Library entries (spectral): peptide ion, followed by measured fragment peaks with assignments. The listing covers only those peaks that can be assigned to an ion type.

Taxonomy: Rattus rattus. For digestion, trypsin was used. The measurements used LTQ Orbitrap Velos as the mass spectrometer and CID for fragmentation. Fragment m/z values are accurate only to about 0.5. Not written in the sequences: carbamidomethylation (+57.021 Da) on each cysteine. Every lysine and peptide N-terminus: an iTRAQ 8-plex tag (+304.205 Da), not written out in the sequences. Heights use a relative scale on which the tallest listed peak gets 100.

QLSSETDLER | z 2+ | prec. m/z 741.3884
304.3	17	y2
417.3	88	y3
418.4	31	y3 13C
433.4	100	b1
434.4	17	b1 13C
532.4	20	y4
546.4	66	b2
605.5	31	a3
615.5	20	b3-18
633.3	52	y5
634.3	18	y5 13C
703.5	24	b4-17
762.6	41	y6
763.5	16	y6 13C
849.6	43	y7 or b5
936.6	81	y8
1049.7	99	y9
1050.5	18	y9 13C
1065.7	66	b7
1160.6	48	b8-18
1161.7	36	b8-18 13C
Certainty: 99%

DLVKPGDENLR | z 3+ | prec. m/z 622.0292
402.3	10	y3
420.3	85	b1
421.3	9	b1 13C
505.3	6	a2
513.3	9	y4-18
531.3	53	y4
533.3	48	b2
534.3	6	b2 13C
632.4	25	b3
633.4	6	b3 13C
666.3	7	y9(2+)
667.5	43	b7(2+)
703.4	11	y6
723.1	59	y10(2+)
800.5	100	y7
801.5	38	y7 13C
845.6	5	b10(2+)
Certainty: 99%